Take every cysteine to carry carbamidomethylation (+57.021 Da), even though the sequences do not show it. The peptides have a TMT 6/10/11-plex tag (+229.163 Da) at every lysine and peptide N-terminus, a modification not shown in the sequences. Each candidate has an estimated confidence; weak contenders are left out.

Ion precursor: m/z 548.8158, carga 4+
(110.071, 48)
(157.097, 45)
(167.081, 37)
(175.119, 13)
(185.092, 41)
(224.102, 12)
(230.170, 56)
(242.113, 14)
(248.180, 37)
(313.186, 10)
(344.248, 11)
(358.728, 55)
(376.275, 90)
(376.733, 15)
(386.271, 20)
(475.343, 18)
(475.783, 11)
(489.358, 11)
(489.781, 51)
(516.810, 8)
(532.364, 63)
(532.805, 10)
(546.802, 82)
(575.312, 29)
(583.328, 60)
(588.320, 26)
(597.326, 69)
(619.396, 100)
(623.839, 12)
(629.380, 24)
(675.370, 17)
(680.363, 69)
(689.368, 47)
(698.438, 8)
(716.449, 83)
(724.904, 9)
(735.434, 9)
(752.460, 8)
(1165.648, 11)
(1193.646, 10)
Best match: RPPTAPENTPSVPSGVK (99%)
Error: -1.2 ppm
Share of listed intensity explained: 77%
From protein: Protein PRRC2A (Prrc2a, Q7TSC1)
Species: Mus musculus
Order not shown by the fragments: P2-A5, P6-E7, P10-S11
What each peak is:
ion	m/z
y1	376.275
y2	475.343
y3	532.364
y4	619.396
y5	716.449
y5^2	358.728
b1	386.271
b5	752.460
b5^2	376.733
b7^2	489.781
b8^2	546.802
b9	1193.646
b9^2	597.326
b11^2	689.368
y5-H2O	698.438
b5-NH3	735.434
b9-H2O^2	588.320
b11-H2O^2	680.363
a9	1165.648
internal GV	157.097
internal PS-H2O	167.081
internal PS	185.092
internal PSG-H2O	224.102
internal PSG	242.113
cleaved tag	230.170

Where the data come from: The sample comes from Mus musculus. Recorded for this sample: material: primary lung fibroblasts; tmt channels: control, hypoosmotic, hyperosmotic, low temperature, high temperature (duplicates) mixed in one run. Proteolysis was carried out with trypsin. Recorded with HCD fragmentation (instrument: Q Exactive).